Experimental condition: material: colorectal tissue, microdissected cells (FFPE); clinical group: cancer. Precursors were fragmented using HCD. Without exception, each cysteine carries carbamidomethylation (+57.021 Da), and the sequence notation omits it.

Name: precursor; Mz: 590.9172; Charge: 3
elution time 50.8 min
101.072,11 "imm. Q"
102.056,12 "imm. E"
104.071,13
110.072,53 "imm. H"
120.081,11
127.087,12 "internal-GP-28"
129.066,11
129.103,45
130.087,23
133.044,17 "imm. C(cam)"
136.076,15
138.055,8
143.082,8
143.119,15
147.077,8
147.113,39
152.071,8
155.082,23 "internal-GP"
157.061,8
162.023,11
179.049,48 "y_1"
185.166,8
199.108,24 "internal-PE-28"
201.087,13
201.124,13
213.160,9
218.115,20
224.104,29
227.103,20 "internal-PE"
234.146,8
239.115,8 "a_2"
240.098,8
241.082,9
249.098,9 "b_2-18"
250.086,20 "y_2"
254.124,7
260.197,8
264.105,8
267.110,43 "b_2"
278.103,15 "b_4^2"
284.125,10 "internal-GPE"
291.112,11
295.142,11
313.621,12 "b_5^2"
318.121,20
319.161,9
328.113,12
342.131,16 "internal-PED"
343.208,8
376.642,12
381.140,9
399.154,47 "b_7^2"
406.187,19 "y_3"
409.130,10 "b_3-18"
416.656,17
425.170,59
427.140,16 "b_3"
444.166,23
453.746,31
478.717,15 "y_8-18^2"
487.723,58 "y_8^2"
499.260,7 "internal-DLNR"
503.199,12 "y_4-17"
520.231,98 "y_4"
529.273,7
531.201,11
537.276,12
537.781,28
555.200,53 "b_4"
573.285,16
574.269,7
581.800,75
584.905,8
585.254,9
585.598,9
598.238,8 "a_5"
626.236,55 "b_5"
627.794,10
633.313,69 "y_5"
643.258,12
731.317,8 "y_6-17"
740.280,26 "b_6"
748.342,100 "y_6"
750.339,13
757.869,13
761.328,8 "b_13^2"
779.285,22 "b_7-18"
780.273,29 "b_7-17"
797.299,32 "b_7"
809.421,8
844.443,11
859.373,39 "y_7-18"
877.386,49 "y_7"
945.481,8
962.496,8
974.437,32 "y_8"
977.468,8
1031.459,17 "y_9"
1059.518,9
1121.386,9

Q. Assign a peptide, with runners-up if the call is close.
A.
  HECQANGPEDLNRAC (99%)

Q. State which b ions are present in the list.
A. b2, b3, b4, b5, b6, b7 and b13.